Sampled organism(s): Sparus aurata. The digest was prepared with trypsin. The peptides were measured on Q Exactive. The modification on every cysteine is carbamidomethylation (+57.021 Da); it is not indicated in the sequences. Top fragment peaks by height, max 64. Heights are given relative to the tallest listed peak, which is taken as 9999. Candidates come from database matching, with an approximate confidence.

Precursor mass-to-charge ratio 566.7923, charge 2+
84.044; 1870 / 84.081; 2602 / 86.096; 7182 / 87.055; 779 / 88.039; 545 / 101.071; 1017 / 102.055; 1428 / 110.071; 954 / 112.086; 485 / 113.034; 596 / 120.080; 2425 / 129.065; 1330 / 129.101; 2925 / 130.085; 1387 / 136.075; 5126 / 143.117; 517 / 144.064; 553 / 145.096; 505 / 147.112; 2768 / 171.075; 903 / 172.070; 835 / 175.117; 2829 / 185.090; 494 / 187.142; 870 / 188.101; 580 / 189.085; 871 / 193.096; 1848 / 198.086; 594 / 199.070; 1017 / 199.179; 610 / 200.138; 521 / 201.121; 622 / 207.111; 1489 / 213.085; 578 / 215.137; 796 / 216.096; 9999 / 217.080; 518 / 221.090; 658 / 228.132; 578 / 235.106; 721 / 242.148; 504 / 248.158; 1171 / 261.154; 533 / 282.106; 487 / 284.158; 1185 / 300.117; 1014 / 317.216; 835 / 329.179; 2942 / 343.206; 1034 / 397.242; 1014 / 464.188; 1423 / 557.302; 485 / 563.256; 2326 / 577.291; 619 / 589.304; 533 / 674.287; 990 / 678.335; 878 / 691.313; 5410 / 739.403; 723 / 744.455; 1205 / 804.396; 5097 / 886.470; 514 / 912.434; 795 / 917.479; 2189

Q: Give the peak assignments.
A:
b2: 216.096
immonium L/I: 86.096
y5: 691.313
y6: 804.396
b3: 329.179
y1: 175.117
y4: 563.256
y7: 917.479
immonium E-H2O: 84.044
immonium E: 102.055
y3: 464.188
b2-NH3: 199.070
immonium Q: 101.071
y5-NH3: 674.287
immonium N: 87.055
b2-H2O: 198.086
a2: 188.101
NL internal: 228.132
NL-CO internal: 200.138
LQ internal: 242.148
immonium R-NH3: 112.086

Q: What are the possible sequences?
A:
  TNLLQVCER: 99%

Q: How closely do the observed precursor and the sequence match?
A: Theoretical m/z 566.7926; mass error -0.5 ppm.

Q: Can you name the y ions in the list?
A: y1, y3, y4, y5, y6 and y7.

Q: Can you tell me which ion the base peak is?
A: m/z: 216.096 | Ion: b2 | Description: the first 2 residues (TN), charge 1+